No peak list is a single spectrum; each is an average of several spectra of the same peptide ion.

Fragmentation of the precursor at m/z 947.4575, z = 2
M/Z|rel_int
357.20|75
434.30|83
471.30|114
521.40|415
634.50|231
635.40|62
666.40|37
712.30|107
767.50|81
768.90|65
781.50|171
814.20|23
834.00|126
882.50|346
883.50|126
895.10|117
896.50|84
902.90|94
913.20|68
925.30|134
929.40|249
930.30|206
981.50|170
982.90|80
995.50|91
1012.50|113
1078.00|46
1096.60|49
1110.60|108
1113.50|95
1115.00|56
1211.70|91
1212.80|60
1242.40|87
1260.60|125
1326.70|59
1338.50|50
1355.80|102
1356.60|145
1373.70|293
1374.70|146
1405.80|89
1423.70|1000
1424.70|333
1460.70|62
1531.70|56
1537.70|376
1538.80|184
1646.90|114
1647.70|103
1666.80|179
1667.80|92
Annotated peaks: 434.30 -> y4+, 521.40 -> y5+, 634.50 -> y6+, 781.50 -> y7+, 882.50 -> y8+, 981.50 -> y9+, 1110.60 -> y10+, 1211.70 -> y11+, 1326.70 -> y12+, 1423.70 -> y13+, 712.30 -> y13++, 1537.70 -> y14+, 1666.80 -> y15+, 834.00 -> y15++, 357.20 -> b3+, 471.30 -> b4+, 1012.50 -> b9+, 1113.50 -> b10+, 1260.60 -> b11+, 1373.70 -> b12+, 1460.70 -> b13+, 1531.70 -> b14+, 1646.90 -> b15+, 1405.80 -> y13-H2O+, 666.40 -> b6-NH3+, 767.50 -> b7-NH3+, 896.50 -> b8-NH3+, 995.50 -> b9-NH3+, 1096.60 -> b10-NH3+, 1356.60 -> b12-NH3+, 635.40 -> y6+ M+1, 883.50 -> y8+ M+1, 1212.80 -> y11+ M+1, 1374.70 -> b12+ M+1, 1424.70 -> y13+ M+1, 1538.80 -> y14+ M+1, 1667.80 -> y15+ M+1
Sequence: NIENPDTEVTFISADTK
Match probability: 99%
Alternatives: none
Mods: none; Molecular formula: C81H128N20O32; Theoretical neutral mass: 1892.9004 Da; Matched intensity: 80%; Source protein: Pre-mRNA-splicing factor brr2 (brr2, Q9UT24); Residues: 272-288

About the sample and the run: The sample was sourced from Schizosaccharomyces pombe. Precursors were fragmented using CID. Fragment masses are of low resolution, good to about 0.5 m/z.